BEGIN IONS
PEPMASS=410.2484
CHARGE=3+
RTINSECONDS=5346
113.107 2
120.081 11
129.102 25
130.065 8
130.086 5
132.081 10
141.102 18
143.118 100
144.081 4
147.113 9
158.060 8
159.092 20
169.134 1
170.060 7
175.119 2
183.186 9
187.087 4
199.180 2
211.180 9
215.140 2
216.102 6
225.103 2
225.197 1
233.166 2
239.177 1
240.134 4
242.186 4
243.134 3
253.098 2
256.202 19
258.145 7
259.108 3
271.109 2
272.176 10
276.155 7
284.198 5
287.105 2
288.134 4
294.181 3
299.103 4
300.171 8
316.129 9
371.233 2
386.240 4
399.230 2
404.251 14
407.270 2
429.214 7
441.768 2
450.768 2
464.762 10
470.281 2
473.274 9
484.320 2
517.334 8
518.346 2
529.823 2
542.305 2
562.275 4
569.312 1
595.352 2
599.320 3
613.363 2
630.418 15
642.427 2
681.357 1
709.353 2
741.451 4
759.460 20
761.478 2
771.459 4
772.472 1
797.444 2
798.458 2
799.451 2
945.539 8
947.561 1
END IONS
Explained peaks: a(1) = 143.12; y(1)-H2O = 129.10; y(6) = 759.46; imm(W) = 159.09; a(2) = 256.20; y(5) = 630.42; y(3) = 404.25; int IW-CO = 272.18; y(7)-NH3 2+ = 464.76; int WE = 316.13; y(7) 2+ = 473.27; y(1) = 147.11; y(4) = 517.33; int IW = 300.17; y(7) = 945.54; y(2)-H2O = 258.15; int IWE = 429.21; y(2) = 276.16; y(1)-NH3 = 130.09; b(2) = 284.20; y(6)-H2O = 741.45; int WE-CO = 288.13; int IK = 242.19; y(3)-H2O = 386.24; int EL = 243.13; b(4) = 599.32; y(6)-H2O 2+ = 371.23; int EL-CO = 215.14; b(3) = 470.28
Hits:
1) [Carbamidomethyl]-IIWELIKEK (favoured, 70%)

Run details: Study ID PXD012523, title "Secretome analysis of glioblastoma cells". Species: Homo sapiens. Proteolysis: trypsin. How were the spectra acquired? On Q Exactive, using HCD.